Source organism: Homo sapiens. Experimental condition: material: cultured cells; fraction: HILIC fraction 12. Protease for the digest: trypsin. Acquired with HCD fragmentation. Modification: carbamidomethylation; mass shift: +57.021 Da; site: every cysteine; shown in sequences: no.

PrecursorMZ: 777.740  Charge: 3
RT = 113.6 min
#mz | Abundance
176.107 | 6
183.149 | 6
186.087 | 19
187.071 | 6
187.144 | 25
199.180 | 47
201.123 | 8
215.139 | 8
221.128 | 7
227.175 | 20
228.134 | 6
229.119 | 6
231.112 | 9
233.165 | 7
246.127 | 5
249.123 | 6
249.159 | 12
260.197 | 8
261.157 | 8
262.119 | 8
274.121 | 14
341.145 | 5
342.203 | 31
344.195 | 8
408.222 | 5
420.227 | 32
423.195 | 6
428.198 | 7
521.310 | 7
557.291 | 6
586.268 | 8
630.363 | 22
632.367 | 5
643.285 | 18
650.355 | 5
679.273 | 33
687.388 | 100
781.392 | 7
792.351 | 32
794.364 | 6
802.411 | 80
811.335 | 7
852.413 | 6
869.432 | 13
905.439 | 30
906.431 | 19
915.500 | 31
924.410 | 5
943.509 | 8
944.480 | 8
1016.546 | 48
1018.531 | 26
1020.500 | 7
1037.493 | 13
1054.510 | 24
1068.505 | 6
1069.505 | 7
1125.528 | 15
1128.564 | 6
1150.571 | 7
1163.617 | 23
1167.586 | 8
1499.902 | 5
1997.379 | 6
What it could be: {"LIDLNNGEGQIFTIDGPLCLK with an M+1 precursor": "good, 90%"}
From protein: Integrator complex subunit 14 (INTS14, Q96SY0); Organism: Homo sapiens; Measured neutral mass: 2330.198 Da (M+1 peak)
Ions assigned:
687.388 y6+
802.411 y7+
1016.546 y9+
199.180 a2+
420.227 y3+
342.203 b3+
915.500 y8+
187.144 int TI-CO
1054.510 b10+
1163.617 y10+
630.363 y5+
227.175 b2+
186.087 int GQ
274.121 int LC
869.432 b8+
1037.493 b10-NH3+
231.112 int FT-H2O
215.139 int TI
344.195 y6++
1167.586 b11+
201.123 int ID-CO
260.197 y2+
221.128 int FT-CO
428.198 int GPLC
1150.571 b11-NH3+
229.119 int ID
228.134 int LN
852.413 b8-NH3+
249.123 int FT
187.071 int GE
246.127 int LC-CO